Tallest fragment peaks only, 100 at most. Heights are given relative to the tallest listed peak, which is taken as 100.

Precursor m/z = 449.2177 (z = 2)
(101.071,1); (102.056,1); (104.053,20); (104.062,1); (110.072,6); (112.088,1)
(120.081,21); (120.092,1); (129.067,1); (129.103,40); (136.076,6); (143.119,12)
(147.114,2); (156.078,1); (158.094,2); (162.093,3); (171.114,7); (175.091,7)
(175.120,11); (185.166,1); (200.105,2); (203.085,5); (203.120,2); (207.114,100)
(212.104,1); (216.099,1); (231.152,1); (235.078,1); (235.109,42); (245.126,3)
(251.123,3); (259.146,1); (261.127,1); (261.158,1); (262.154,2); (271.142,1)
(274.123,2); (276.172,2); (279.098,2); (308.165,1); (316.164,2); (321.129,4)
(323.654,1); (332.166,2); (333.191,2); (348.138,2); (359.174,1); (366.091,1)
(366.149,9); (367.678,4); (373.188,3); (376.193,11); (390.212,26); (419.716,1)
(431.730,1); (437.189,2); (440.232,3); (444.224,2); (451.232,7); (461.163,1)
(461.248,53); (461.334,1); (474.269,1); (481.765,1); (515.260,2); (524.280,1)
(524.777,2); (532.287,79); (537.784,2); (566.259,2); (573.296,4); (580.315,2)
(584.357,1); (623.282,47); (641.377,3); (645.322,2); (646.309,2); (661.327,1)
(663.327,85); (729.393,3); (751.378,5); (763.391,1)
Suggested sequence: SFMAAGASR
Posterior probability: 99%
Could also be: none found
PTMs: none
Chemical formula: C37H60N12O12S
Mass error: +3.8 ppm
Matched intensity: 70%
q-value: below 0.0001
Neutral mass: 896.421 Da
Order not shown by the fragments: S1-F2
Peak annotations: 101.071 internal-AG-CO | 104.053 immonium M | 112.088 immonium R-NH3 | 120.081 immonium F | 129.067 internal-AG | 158.094 y1-NH3 | 175.091 internal-MA-CO | 175.120 y1 | 200.105 internal-AAG | 203.085 internal-MA | 207.114 a2 | 216.099 internal-GAS | 235.109 b2 | 245.126 y2-NH3 | 262.154 y2 | 271.142 internal-AAGA | 274.123 internal-MAA | 316.164 y3-NH3 | 323.654 y7-NH3++ | 332.166 y7++ | 333.191 y3 | 348.138 b3-H2O | 366.149 b3 | 373.188 y4-NH3 | 390.212 y4 | 437.189 b4 | 444.224 y5-NH3 | 461.248 y5 | 515.260 y6-NH3 | 532.287 y6 | 645.322 y7-H2O | 663.327 y7

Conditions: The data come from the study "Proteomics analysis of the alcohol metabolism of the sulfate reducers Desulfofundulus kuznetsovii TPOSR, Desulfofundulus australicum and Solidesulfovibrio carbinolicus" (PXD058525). Conditions of this sample: material: cells; genotype: wild type; treatment: electron donor: methanol; dose: 20 mM; medium: sulfate basal medium with cobalt and vitamin B12; time: mid-exponential phase. The protease here was trypsin. Acquired on Orbitrap Exploris 480 with HCD.